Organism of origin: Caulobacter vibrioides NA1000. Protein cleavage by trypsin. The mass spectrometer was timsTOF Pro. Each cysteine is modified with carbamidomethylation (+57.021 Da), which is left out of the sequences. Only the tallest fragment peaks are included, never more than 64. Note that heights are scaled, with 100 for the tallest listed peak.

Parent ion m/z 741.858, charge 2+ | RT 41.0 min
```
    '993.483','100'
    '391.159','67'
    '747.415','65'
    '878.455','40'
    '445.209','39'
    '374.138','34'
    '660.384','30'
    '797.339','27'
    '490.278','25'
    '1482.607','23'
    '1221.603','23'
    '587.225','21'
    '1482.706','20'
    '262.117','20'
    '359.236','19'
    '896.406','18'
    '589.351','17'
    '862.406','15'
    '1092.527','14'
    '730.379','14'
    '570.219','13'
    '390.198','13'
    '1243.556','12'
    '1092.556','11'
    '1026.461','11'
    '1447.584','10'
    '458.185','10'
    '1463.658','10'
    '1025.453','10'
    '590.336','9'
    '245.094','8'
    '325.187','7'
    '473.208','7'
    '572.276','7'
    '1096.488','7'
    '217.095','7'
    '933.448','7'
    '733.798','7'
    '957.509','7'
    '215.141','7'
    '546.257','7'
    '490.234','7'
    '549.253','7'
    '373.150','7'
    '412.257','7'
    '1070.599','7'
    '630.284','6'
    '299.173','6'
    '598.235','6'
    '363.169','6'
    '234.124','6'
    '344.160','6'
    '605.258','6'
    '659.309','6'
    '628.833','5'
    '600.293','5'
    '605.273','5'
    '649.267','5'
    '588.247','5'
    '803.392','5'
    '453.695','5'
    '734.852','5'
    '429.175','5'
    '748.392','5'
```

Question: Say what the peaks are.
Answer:
  993.48 y9
  391.16 b3
  747.42 y7
  878.46 y8
  374.14 b3-NH3
  660.38 y6
  490.28 y4
  1221.60 y11
  1482.71 precursor
  262.12 b2
  359.24 y3
  589.35 y5
  730.38 y7-NH3
  1092.56 y10
  458.19 int. NEVD
  245.09 b2-NH3
  473.21 b4-NH3
  490.23 b4
  373.15 b3-H2O
  363.17 a3
  234.12 a2
  605.26 b5
  659.31 y12-H2O 2+

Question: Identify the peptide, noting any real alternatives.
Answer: FNEVDMSAVMALR (confident, 99%)

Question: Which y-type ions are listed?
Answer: y3, y4, y5, y6, y7, y8, y9, y10 and y11.

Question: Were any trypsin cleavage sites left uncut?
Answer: There are none.

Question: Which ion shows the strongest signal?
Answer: The annotation at m/z 993.483 is y9, which stands for the last 9 residues (DMSAVMALR), charge 1+.